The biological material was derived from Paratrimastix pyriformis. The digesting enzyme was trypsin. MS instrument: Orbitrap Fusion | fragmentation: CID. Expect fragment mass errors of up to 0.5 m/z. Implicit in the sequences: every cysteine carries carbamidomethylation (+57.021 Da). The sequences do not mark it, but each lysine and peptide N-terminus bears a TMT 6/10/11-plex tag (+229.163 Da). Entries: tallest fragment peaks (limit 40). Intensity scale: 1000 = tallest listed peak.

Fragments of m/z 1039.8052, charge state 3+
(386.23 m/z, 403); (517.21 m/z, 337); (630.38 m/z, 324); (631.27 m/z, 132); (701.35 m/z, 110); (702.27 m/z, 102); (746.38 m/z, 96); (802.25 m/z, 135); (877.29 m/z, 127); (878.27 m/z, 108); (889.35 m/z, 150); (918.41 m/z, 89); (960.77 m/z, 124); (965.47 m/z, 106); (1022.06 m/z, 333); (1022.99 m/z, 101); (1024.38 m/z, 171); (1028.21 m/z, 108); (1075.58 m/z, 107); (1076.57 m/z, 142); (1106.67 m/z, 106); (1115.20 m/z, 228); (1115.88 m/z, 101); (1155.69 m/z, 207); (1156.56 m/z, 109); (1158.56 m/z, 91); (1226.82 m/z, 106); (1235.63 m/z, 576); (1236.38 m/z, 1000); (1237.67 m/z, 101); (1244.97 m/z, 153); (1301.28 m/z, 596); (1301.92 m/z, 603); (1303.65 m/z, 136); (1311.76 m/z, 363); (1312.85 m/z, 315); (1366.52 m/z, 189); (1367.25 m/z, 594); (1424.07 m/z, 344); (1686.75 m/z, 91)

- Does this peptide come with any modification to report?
  No, there is none to report.

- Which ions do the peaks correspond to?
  {"y3": 386.23, "y4": 517.21, "y5": 630.38, "y6": 701.35, "b4": 746.38, "y7": 802.25, "b5": 877.29, "y8": 889.35, "b14++": 965.47, "b15++": 1022.06, "b6": 1024.38, "y10": 1075.58, "b17++": 1115.20, "b7": 1155.69, "b7 iso1": 1156.56, "b18++": 1158.56, "b20-H2O++": 1235.63, "b20++": 1244.97, "b21++": 1301.28, "y12": 1303.65, "b9": 1311.76, "b9 iso1": 1312.85, "b22++": 1366.52, "b23++": 1424.07}

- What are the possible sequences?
  * QWDSMFMGVDCVEDIDASTAIMNPR, 0.99

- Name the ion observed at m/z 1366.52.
  m/z 1366.52 is labelled b22++, which refers to the first 22 residues (QWDSMFMGVDCVEDIDASTAIM), charge 2+.

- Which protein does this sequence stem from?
  START domain-containing protein (PAPYR_13393, A0ABQ8U3T0), residues 206 to 230.

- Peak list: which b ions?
  b4, b5, b6, b7, b9, b14, b15, b17, b18, b20, b21, b22 and b23.

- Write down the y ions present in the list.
  y3, y4, y5, y6, y7, y8, y10 and y12.